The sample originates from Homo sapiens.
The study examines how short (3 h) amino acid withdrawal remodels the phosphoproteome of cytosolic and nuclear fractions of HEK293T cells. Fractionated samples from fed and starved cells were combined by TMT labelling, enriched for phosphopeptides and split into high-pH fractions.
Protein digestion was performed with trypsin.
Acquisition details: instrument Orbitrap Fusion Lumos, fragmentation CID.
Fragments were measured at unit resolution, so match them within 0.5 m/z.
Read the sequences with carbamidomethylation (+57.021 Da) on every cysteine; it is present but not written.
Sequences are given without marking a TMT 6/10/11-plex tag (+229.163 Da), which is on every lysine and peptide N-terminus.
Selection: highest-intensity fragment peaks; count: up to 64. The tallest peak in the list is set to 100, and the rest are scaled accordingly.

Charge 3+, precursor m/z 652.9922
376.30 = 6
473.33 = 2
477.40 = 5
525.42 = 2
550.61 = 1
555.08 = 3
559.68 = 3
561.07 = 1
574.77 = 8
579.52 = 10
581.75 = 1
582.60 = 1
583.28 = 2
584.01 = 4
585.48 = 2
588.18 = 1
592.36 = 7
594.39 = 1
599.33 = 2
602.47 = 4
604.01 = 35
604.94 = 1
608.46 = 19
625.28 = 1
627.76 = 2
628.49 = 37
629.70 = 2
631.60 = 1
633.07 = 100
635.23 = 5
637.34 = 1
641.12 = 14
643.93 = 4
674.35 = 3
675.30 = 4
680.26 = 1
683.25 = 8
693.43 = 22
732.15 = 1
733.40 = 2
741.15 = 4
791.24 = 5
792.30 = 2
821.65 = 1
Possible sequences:
  LNQSS[Phospho]PDNVTDTK: 90%
  LNQS[Phospho]SPDNVTDTK: 5%
The peaks do not settle the modification site.
Molecular formula: C73[13C]8H136N19[15N]2O32P; Mass error: -3.0 ppm; Matched intensity: 45%; Cleavages seen: 4 of 12; Protein: Calmodulin-regulated spectrin-associated protein 2 (CAMSAP2, Q08AD1); Observed mass: 1955.955 Da; Order not fixed by the main ion series: L1-V9
Ions assigned for the first candidate:
  376.30 y_1
  477.40 y_2
  584.01 b_9-H3PO4++
  592.36 y_3
  633.07 b_9++
  674.35 b_10-H2O++
  683.25 b_10++
  693.43 y_4